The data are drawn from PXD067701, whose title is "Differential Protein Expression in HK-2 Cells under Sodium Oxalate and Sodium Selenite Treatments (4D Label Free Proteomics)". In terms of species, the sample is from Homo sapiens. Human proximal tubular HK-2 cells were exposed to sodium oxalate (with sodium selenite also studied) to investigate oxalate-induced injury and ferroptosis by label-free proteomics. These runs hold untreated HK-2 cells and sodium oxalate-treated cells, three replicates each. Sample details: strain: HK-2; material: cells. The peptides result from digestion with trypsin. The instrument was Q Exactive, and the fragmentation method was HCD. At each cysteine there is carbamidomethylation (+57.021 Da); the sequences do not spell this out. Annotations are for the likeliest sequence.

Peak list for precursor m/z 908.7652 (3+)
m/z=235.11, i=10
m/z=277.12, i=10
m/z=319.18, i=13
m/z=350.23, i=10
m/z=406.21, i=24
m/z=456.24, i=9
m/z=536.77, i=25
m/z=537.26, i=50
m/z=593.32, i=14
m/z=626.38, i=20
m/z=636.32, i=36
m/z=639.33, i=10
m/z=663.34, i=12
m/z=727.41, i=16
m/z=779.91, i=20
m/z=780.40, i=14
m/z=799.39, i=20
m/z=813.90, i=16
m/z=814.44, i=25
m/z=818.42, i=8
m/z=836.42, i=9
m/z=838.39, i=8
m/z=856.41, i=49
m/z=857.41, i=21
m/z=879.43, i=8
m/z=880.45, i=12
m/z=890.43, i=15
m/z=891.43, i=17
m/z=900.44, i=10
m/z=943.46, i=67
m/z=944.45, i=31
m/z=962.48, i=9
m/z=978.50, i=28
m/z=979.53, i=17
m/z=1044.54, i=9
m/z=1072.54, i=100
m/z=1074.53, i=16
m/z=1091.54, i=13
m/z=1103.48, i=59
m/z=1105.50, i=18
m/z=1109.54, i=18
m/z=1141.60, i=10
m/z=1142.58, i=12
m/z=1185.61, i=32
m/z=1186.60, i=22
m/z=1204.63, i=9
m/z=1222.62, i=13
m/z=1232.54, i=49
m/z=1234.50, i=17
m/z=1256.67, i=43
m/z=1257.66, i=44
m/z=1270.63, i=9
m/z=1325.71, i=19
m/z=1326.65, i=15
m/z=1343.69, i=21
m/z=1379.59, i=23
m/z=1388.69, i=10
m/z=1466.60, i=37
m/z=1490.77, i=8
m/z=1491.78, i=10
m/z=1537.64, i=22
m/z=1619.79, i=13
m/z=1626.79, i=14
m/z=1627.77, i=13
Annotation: [(277.12, "y5²⁺"), (319.18, "y3"), (406.21, "y4"), (536.77, "b10²⁺"), (593.32, "b11²⁺"), (626.38, "b6"), (727.41, "b7"), (814.44, "b8"), (1072.54, "b10"), (1185.61, "b11")]
Interpretation: RGEIGLTSEEIGSFECSGYVM[Oxidation]SGSR
P(correct): 0.90
Modified residues: oxidation on M21
Molecular formula: C112H178N32O43S2
Theoretical neutral mass: 2723.2167 Da
Mass error: +20.9 ppm
Intensity explained: 20%
Bonds covered: 8 of 24
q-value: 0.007
Protein: NKAP-like protein (NKAPL, Q5M9Q1)
Location: 321-345
Protein's organism: Homo sapiens
Order not shown by the fragments: R1-L6, G12-V20, G23-R25